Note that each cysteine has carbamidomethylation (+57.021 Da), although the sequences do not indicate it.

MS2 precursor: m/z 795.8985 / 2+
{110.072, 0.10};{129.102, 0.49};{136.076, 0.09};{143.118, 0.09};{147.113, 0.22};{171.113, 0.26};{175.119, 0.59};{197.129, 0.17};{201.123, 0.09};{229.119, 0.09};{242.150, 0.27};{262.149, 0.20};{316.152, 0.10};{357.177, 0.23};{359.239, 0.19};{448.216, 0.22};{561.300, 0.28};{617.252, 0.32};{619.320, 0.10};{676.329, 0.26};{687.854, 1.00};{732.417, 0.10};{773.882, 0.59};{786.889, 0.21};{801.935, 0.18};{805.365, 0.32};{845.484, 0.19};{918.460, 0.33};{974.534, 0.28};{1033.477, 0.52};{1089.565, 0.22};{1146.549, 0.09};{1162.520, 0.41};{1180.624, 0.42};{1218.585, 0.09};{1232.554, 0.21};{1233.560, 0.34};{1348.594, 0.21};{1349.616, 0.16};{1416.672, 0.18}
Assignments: 175.119 -> y1, 359.239 -> y3, 619.320 -> y5, 732.417 -> y6, 845.484 -> y7, 974.534 -> y8, 1089.565 -> y9, 1218.585 -> y10, 687.854 -> y11++, 617.252 -> b5, 1232.554 -> b10, 1416.672 -> b12, 786.889 -> p-H2O++
Shortlist:
* TDREDELIMELAR, fairly confident
Modifications: none
Formula: C65H111N19O25S
Monoisotopic mass: 1589.7719 Da
Share of listed intensity explained: 35%
Bond coverage: 9 of 12
Protein: Nitrogenase iron protein (nifH, Q0RAV4)
Location: 231-243
Taxon: Frankia alni
Observed mass: 1589.782 Da

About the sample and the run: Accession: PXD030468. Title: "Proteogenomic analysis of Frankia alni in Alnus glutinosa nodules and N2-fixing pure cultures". Species of origin: Frankia alni. Experimental condition: strain: ACN14a. For digestion, trypsin was used. Measured on Q Exactive HF.